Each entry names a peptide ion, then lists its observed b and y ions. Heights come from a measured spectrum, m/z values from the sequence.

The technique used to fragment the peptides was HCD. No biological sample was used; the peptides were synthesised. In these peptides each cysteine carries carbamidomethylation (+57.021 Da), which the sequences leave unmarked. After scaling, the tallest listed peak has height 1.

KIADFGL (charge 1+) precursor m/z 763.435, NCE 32
428.250: 1.00 (b4)
336.192: 0.68 (y3)
575.319: 0.64 (b5)
313.223: 0.58 (b3)
632.340: 0.23 (b6)
522.256: 0.22 (y5)
242.186: 0.19 (b2)
635.340: 0.13 (y6)
132.102: 0.09 (y1)
189.123: 0.09 (y2)
451.219: 0.09 (y4)

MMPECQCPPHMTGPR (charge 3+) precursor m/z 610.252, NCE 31
783.834: 1.00 (y13(2+))
892.446: 0.98 (y8)
670.786: 0.59 (y11(2+))
446.727: 0.45 (y8(2+))
735.308: 0.34 (y12(2+))
795.393: 0.30 (y7)
561.281: 0.25 (y5)
1052.476: 0.23 (y9)
263.088: 0.18 (b2)
430.241: 0.16 (y4)
698.340: 0.16 (y6)
526.742: 0.14 (y9(2+))
329.193: 0.11 (y3)
175.119: 0.09 (y1)
349.674: 0.07 (y6(2+))
849.354: 0.05 (y14(2+))
272.172: 0.02 (y2)
590.771: 0.02 (y10(2+))
1180.535: 0.02 (y10)

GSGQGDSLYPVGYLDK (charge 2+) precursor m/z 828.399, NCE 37
791.430: 1.00 (y7)
595.309: 0.63 (y5)
262.140: 0.41 (y2)
375.224: 0.34 (y3)
954.493: 0.27 (y8)
145.061: 0.23 (b2)
147.113: 0.18 (y1)
538.287: 0.18 (y4)
694.377: 0.11 (y6)
330.141: 0.07 (b4)
1154.609: 0.05 (y10)
1326.658: 0.05 (y12)
202.082: 0.04 (b3)
1067.577: 0.04 (y9)
387.162: 0.03 (b5)
502.189: 0.02 (b6)
1269.636: 0.02 (y11)
702.305: 0.01 (b8)

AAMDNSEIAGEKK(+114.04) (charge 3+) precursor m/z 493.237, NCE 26
646.352: 1.00 (y5)
575.315: 0.83 (y4)
668.314: 0.62 (y11(2+))
759.436: 0.34 (y6)
719.266: 0.32 (b7)
143.081: 0.30 (b2)
602.794: 0.25 (y10(2+))
518.293: 0.20 (y3)
323.680: 0.16 (y5(2+))
488.259: 0.11 (y8(2+))
703.833: 0.10 (y12(2+))
832.351: 0.10 (b8)
975.511: 0.10 (y8)
389.251: 0.09 (y2)
261.156: 0.08 (y1)
545.280: 0.07 (y9(2+))
380.222: 0.06 (y6(2+))
590.224: 0.06 (b6)
274.122: 0.04 (b3)
389.149: 0.04 (b4)
503.192: 0.04 (b5)
288.161: 0.03 (y4(2+))
259.650: 0.02 (y3(2+))

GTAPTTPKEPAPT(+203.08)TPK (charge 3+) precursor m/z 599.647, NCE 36
244.166: 1.00 (y2)
159.076: 0.21 (b2)
345.213: 0.16 (y3)
746.393: 0.15 (y5)
147.113: 0.13 (y1)
883.452: 0.08 (b9)
1051.542: 0.06 (b11)
373.700: 0.05 (y5(2+))
230.114: 0.04 (b3)
685.364: 0.04 (y11(2+))
914.483: 0.04 (y7)
1268.673: 0.03 (y10)
634.840: 0.02 (y10(2+))
327.166: 0.01 (b4)

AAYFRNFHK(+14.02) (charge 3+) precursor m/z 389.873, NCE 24
513.269: 1.00 (y7(2+))
548.788: 0.58 (y8(2+))
431.738: 0.17 (y6(2+))
143.081: 0.08 (b2)
161.128: 0.06 (y1)
358.204: 0.02 (y5(2+))
298.187: 0.01 (y2)

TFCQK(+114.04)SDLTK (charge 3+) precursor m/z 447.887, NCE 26
547.269: 1.00 (y8(2+))
563.304: 0.58 (y5)
620.803: 0.31 (y9(2+))
249.123: 0.29 (b2)
476.271: 0.20 (y4)
805.441: 0.16 (y6)
147.113: 0.15 (y1)
248.160: 0.15 (y2)
403.224: 0.15 (y6(2+))
361.245: 0.12 (y3)
409.154: 0.06 (b3)
467.254: 0.06 (y7(2+))
933.500: 0.06 (y7)
537.213: 0.05 (b4)
981.409: 0.02 (b7)

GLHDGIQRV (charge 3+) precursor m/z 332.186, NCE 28
402.246: 1.00 (y3)
480.220: 0.24 (b5)
274.187: 0.13 (y2)
423.199: 0.09 (b4)
308.172: 0.06 (b3)
412.722: 0.06 (y7(2+))
687.378: 0.04 (y6)
572.352: 0.03 (y5)
593.304: 0.03 (b6)
118.086: 0.02 (y1)
515.330: 0.01 (y4)

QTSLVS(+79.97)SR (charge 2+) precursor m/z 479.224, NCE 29
429.149: 1.00 (y3)
262.151: 0.62 (y2)
230.114: 0.43 (b2)
728.334: 0.42 (y6)
528.218: 0.38 (y4)
175.119: 0.34 (y1)
641.302: 0.27 (y5)
321.155: 0.22 (y5(2+))
829.382: 0.16 (y7)
364.671: 0.10 (y6(2+))